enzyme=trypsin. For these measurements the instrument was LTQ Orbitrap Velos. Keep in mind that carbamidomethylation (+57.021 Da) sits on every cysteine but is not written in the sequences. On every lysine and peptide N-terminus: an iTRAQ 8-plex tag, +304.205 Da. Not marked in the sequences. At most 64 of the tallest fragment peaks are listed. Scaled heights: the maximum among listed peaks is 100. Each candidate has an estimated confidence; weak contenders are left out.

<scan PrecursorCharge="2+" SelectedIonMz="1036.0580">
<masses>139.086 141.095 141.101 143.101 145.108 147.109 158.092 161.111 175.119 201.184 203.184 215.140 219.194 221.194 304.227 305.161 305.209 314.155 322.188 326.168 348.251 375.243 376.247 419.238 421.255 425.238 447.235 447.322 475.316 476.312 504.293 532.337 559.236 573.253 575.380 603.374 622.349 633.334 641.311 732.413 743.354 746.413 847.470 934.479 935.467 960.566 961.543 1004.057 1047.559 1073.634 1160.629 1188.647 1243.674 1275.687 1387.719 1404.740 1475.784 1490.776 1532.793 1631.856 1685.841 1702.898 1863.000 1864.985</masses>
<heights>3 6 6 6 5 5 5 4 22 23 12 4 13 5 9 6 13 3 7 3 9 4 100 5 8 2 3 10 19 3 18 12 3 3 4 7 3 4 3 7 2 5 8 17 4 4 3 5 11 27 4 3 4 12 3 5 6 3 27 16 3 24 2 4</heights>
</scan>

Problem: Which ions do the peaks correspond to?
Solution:
y1 175.119
y2 322.188
y3 421.255
b1 376.247
b2 475.316
b3 532.337
b4 603.374
b5 732.413
b7 934.479
b8 1047.559
b9 1160.629
y1-NH3 158.092
y2-NH3 305.161
y4-CH4SO 504.293
y5-CH4SO 633.334
y6-CH4SO 746.413
y9-CH4SO 1073.634
y11-CH4SO 1275.687
y12-CH4SO 1404.740
y14-CH4SO 1532.793
y15-CH4SO 1631.856
b10-H2O 1243.674
a1 348.251
a2 447.322
a4 575.380
p-CH4SO 2+ 1004.057
LT internal 215.140
whole tag 305.209

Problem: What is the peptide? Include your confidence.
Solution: AVGAESDLLTLEM(ox)VFR
How sure: secure, 99%

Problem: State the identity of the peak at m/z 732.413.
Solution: Ion b5 is the peak at m/z 732.413: the first 5 residues (AVGAE), charge 1+.

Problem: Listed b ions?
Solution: b1, b2, b3, b4, b5, b7, b8 and b9.

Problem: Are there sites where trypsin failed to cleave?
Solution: No missed cleavages.